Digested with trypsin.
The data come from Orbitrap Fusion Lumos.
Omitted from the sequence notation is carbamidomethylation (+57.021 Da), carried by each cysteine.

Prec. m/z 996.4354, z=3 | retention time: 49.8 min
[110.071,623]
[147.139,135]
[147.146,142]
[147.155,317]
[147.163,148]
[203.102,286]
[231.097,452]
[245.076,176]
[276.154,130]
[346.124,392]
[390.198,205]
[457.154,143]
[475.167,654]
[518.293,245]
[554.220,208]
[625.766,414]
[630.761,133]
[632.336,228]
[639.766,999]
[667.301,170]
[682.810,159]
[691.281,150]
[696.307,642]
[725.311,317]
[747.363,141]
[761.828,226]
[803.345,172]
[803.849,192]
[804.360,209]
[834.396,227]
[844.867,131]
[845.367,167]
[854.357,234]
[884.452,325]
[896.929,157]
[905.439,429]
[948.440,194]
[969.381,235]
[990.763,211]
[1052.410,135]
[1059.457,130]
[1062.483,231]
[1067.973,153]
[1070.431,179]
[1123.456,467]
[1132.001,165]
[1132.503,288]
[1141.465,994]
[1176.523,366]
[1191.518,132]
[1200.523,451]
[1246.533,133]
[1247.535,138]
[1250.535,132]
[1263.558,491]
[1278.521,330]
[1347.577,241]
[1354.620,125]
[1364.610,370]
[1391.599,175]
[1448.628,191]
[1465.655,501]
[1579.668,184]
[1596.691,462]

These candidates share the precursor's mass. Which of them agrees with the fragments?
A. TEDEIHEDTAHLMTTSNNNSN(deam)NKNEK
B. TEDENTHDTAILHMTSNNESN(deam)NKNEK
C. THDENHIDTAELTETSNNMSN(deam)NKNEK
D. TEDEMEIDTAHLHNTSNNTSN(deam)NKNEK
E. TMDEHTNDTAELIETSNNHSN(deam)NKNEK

Answer: A, TEDEIHEDTAHLMTTSNNNSN(deam)NKNEK. Counting the matched b and y ions gives 29 for A, 10 for B, 7 for C, 11 for D and 6 for E.

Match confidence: 85%
Not ruled out: TEDEIHEDTAHLMTTSNNNSNN(deam)KNEK (10%)
Peak assignments (top candidate):
ion	m/z
y2	276.154
y3	390.198
y4	518.293
y5	632.336
y6	747.363
y7	834.396
y8	948.440
y9	1062.483
y10	1176.523
y11	1263.558
y12	1364.610
y12^2	682.810
y13	1465.655
y14	1596.691
y20^2	1132.001
y21^2	1200.523
b2	231.097
b3	346.124
b4	475.167
b6	725.311
b7	854.357
b8	969.381
b9	1070.431
b10	1141.465
b11	1278.521
b11^2	639.766
b12	1391.599
b12^2	696.307
b13^2	761.828
y11-NH3	1246.533
y12-NH3	1347.577
y13-NH3	1448.628
y14-NH3	1579.668
y21-H2O^2	1191.518
b4-H2O	457.154
b9-H2O	1052.410
b10-H2O	1123.456
b11-H2O^2	630.761
b14-H2O^2	803.345
a2	203.102
a11	1250.535
prec-NH3^3	990.763
internal ED	245.076
imm(H)	110.071
b14-H2O^2 iso1	803.849
y20^2 iso1	1132.503
y11-NH3 iso1	1247.535